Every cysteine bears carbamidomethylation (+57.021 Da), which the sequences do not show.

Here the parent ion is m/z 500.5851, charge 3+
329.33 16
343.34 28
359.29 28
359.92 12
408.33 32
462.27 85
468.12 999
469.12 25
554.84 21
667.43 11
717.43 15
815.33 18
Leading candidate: KREGITPWAS[Phospho]FK
ID confidence: 0.90
Competing matches: nothing close
Modified residues: phosphorylation on S10; Chemical formula: C66H103N18O20P; Explained intensity: 88%; Backbone bonds with an ion: 1 of 11; Protein match: A-kinase anchor protein 12 (Akap12, Q9WTQ5); Position in protein: 589-600; Protein's organism: Mus musculus; Precursor neutral mass: 1498.733 Da; Stretches of unproven order: K1-T6, P7-K12
Ion assignments: {"343.34": "b6^2+", "359.29": "y6-H3PO4^2+", "408.33": "y6^2+", "468.12": "precursor-H3PO4^3+", "554.84": "b10-H3PO4^2+", "717.43": "y6-H3PO4", "815.33": "y6"}

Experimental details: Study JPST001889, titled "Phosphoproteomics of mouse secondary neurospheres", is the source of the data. The sample originates from Mus musculus. Sample details: material: secondary neurospheres (neural stem cells). Proteolytic enzyme: trypsin. Instrument for these spectra: LTQ Orbitrap. Fragments were measured at unit resolution, so match them within 0.5 m/z.